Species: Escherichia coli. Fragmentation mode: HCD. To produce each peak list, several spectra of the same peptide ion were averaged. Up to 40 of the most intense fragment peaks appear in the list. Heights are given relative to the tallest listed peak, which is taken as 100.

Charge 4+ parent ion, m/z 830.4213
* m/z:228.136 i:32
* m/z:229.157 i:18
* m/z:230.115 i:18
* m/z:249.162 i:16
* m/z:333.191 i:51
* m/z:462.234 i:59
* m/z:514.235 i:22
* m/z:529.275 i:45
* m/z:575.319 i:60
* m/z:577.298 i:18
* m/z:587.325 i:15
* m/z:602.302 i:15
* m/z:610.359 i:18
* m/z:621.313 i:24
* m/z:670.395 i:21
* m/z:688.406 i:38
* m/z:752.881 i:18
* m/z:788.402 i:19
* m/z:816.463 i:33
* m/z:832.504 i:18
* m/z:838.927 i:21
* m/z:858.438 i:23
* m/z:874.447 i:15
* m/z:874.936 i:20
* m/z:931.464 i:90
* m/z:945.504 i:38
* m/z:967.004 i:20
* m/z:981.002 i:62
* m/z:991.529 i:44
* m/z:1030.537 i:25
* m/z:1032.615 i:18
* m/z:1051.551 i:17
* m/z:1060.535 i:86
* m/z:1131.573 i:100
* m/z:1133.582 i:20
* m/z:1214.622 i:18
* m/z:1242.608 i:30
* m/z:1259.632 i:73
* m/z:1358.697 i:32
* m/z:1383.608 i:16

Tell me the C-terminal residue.
That is arginine (R).

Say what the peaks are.
m/z 333.191: y3 +SAR
m/z 462.234: y4 +E
m/z 575.319: y5 +L
m/z 688.406: y6 +L
m/z 816.463: y7 +Q
m/z 945.504: y8 +E
m/z 1060.535: y9 +D
m/z 1131.573: y10 +A
m/z 1259.632: y11 +Q
m/z 1358.697: y12 +V
m/z 991.529: b8
m/z 752.881: b13++
m/z 788.402: b14++ +A
m/z 838.927: b15++ +T
m/z 874.447: b16++ +A
m/z 602.302: b17+++ +G
m/z 931.464: b18++ +G
m/z 621.313: b18+++
m/z 981.002: b19++ +V
m/z 1030.537: b20++ +V
m/z 670.395: y6-H2O
m/z 1242.608: y11-NH3
m/z 228.136: internal VQ
m/z 230.115: internal TAG
m/z 514.235: internal PGMLD
m/z 874.936: b16++ M+1

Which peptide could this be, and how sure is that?
RTETKDFLPGMLDATAGGVVQADEQLLESAR
Probability correct: 99%

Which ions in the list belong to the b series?
b8, b13, b14, b15, b16, b17, b18, b19 and b20.

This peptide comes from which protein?
Uncharacterized Nudix hydrolase YfcD (yfcD, P65556), residues 56 to 86.

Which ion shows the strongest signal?
m/z 1131.573 is y10: the last 10 residues (ADEQLLESAR), charge 1+.